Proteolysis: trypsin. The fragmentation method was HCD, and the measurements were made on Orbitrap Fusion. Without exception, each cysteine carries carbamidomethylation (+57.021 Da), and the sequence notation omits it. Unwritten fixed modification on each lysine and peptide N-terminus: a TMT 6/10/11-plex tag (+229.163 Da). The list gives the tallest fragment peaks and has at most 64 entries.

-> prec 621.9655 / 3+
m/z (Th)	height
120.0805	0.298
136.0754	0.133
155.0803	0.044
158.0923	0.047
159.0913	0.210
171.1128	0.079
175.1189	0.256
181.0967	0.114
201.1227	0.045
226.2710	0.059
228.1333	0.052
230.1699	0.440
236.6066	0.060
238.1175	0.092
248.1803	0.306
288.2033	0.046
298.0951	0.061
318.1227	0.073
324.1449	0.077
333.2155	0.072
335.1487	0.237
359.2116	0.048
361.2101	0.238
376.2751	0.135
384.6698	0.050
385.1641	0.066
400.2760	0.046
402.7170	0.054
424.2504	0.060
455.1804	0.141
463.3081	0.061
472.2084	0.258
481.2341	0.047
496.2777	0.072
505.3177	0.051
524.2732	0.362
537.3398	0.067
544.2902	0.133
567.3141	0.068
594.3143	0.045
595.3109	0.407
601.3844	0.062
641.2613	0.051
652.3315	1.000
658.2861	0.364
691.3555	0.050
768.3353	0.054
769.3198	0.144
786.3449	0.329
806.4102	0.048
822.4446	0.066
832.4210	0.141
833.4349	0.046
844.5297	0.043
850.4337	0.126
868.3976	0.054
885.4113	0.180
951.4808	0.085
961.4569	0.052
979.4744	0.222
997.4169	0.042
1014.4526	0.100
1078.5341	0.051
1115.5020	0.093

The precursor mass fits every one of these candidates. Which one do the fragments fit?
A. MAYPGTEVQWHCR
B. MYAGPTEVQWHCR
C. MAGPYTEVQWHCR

B. Totals of matched b and y ions: 14 for A, 16 for B and 13 for C.

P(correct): 0.99
Labelled peaks: 136.0754 = immonium Y, 155.0803 = int. GP, 158.0923 = y1-NH3, 159.0913 = immonium W, 175.1189 = y1, 228.1333 = int. VQ, 230.1699 = cleaved tag, 236.6066 = y3 2+, 298.0951 = int. HC, 318.1227 = y2-NH3, 324.1449 = int. WH, 333.2155 = a1, 335.1487 = y2, 361.2101 = b1, 385.1641 = y5-NH3 2+, 455.1804 = y3-NH3, 472.2084 = y3, 496.2777 = a2, 524.2732 = b2, 567.3141 = a3, 595.3109 = b3, 641.2613 = y4-NH3, 652.3315 = b4, 658.2861 = y4, 769.3198 = y5-NH3, 786.3449 = y5, 832.4210 = b6-H2O, 850.4337 = b6, 885.4113 = y6, 951.4808 = a7, 961.4569 = b7-H2O, 979.4744 = b7, 1014.4526 = y7, 1078.5341 = b8, 1115.5020 = y8